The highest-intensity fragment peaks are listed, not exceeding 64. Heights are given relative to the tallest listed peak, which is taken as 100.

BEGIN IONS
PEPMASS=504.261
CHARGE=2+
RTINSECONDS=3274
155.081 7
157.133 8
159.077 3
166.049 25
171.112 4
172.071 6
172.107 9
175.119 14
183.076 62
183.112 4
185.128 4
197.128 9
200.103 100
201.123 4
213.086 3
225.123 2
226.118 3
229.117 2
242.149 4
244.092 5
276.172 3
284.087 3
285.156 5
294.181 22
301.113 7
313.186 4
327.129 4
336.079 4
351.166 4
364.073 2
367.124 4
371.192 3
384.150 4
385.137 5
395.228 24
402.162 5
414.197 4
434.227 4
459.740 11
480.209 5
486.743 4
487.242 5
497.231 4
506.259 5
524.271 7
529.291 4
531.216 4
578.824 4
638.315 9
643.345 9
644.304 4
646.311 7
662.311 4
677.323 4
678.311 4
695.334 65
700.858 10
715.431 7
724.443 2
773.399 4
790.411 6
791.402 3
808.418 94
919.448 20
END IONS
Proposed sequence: AQLGNETFK [very strong, 99%]
Modifications: none
Calculated monoisotopic mass: 1006.5084 Da
Explained intensity: 70%
Cleavages seen: 6 of 8
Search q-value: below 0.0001
Source protein: FAD binding domain protein (SPOA0093, Q5LLD5)
Observed mass: 1006.507 Da
Stretches of unproven order: A1-Q2, F8-K9
Labelled peaks:
* 294.181 = y2
* 395.228 = y3
* 524.271 = y4
* 638.315 = y5
* 695.334 = y6
* 808.418 = y7
* 200.103 = b2
* 313.186 = b3
* 276.172 = y2-H2O
* 506.259 = y4-H2O
* 677.323 = y6-H2O
* 678.311 = y6-NH3
* 790.411 = y7-H2O
* 919.448 = y8-NH3
* 459.740 = y8-H2O 2+
* 183.076 = b2-NH3
* 172.107 = a2
* 171.112 = int LG
* 172.071 = int GN
* 242.149 = int QL
* 244.092 = int NE
* 285.156 = int LGN
* 301.113 = int GNE
* 402.162 = int GNET
* 414.197 = int LGNE

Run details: The study's record names Alteromonas macleodii and Ruegeria pomeroyi DSS-3. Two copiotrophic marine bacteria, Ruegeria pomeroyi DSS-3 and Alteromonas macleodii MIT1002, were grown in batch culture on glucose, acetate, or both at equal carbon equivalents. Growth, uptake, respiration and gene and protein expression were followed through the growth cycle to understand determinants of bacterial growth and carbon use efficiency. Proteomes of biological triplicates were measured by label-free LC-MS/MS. Experimental condition: strain: DSS-3; material: cells; medium: acetate. The digesting enzyme was trypsin. Tandem mass spectra were obtained on Orbitrap Fusion.